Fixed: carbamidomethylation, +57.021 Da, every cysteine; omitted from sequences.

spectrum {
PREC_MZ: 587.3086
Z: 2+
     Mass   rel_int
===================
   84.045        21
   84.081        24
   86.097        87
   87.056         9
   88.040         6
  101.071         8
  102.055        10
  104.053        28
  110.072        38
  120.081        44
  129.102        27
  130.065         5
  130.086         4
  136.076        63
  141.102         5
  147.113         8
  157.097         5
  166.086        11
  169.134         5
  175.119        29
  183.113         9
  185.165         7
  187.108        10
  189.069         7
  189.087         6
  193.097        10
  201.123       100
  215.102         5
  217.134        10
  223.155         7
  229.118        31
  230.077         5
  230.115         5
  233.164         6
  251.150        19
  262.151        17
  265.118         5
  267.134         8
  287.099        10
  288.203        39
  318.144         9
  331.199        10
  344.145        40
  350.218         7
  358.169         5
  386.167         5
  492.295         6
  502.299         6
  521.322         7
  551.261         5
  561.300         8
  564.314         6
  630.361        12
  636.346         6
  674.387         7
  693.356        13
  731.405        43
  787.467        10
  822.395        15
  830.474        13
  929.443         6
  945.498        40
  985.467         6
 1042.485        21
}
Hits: {"DIDVTQVDIR": "99%"}
PTMs: none
Calculated monoisotopic mass: 1172.6037 Da
Mass error: -0.9 ppm
Intensity explained: 47%
Bonds covered: 7 of 9
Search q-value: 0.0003
Protein's organism: Nematostella vectensis
Observed mass: 1172.603 Da
Order not shown by the fragments: D1-I2, V7-D8
Ion assignments:
175.119 → y1
288.203 → y2
502.299 → y4
630.361 → y5
731.405 → y6
830.474 → y7
945.498 → y8
229.118 → b2
344.145 → b3
88.040 → a1
201.123 → a2
187.108 → int(DV-CO)
215.102 → int(DV)
230.115 → int(TQ)
84.045 → imm(Q-NH3)
86.097 → imm(L/I)
101.071 → imm(Q)

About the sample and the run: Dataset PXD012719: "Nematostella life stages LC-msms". The material is from Nematostella vectensis. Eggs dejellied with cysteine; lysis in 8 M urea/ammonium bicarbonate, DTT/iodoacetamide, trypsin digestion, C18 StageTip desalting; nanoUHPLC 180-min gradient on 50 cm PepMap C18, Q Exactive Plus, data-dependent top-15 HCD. Cleavage enzyme: trypsin. Fragments with a clear isotope pattern were recalculated as singly charged ions.